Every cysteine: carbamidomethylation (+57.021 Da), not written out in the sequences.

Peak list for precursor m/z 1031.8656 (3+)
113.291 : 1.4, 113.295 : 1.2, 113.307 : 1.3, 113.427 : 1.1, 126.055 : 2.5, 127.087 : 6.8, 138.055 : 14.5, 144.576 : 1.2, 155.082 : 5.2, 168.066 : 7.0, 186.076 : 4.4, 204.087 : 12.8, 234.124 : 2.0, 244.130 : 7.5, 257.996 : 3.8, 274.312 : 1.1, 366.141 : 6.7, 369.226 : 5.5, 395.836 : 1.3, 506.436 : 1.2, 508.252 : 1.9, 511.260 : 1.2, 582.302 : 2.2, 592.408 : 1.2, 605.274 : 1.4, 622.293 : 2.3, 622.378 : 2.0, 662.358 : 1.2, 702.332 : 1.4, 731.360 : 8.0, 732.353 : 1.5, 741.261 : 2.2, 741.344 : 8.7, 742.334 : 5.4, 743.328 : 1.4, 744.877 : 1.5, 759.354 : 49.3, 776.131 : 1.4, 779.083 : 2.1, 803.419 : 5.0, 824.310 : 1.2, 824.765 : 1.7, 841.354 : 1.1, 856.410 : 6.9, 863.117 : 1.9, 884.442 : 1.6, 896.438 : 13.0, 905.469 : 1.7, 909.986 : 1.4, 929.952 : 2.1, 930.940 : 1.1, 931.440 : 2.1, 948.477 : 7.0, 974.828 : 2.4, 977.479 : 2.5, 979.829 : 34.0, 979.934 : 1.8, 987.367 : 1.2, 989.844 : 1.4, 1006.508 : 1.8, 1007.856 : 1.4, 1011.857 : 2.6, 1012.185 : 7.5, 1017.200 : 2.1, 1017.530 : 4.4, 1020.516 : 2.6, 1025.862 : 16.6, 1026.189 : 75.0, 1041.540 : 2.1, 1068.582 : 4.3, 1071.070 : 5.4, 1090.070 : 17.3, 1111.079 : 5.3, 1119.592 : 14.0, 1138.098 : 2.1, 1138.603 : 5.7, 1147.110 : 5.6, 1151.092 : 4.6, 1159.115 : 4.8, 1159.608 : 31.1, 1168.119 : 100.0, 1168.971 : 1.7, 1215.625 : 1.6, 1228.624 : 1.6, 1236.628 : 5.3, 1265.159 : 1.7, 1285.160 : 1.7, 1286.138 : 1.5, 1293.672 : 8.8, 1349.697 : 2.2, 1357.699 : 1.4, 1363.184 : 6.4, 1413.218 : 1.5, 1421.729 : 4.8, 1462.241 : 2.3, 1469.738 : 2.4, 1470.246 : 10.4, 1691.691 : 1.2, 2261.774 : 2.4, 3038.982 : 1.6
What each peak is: {"127.09": "a_2", "155.08": "b_2", "234.12": "b_3-18", "369.23": "y_3", "508.25": "b_5", "605.27": "b_7-17", "622.29": "b_7", "622.38": "y_5", "662.36": "y_12^2+", "731.36": "a_8", "741.34": "b_8-18", "742.33": "b_8-17", "744.88": "b_15^2+", "759.35": "b_8", "803.42": "y_15^2+", "856.41": "b_9", "909.99": "y_17^2+", "1025.86": "p-18^3+", "1026.19": "p-17^3+", "1071.07": "y_20^2+", "1111.08": "y_21-17^2+", "1119.59": "y_21^2+", "1159.61": "y_22-17^2+", "1168.12": "y_22^2+", "1265.16": "y_24^2+", "1285.16": "y_25-17^2+", "1293.67": "y_25^2+", "1357.70": "y_26^2+", "1363.18": "b_27^2+", "1413.22": "y_27-17^2+", "1421.73": "y_27^2+", "1470.25": "y_28^2+"}
Best candidate: GPPQQGGHPPPPQGRPQGPPQQGGHPRPPR, 90%
Calculated monoisotopic mass: 3092.5666 Da
Precursor mass error: +2.7 ppm
Source protein: Salivary acidic proline-rich phosphoprotein 1/2 (PRH1, P02810)
Protein positions: 93-122

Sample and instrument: Taxonomy: Homo sapiens. Sample details: material: stimulated saliva; extract: LysC and trypsin digest; method: nano-LC C18 reversed phase, Q Exactive HF, top12 DDA HCD. For these spectra the fragmentation method was HCD.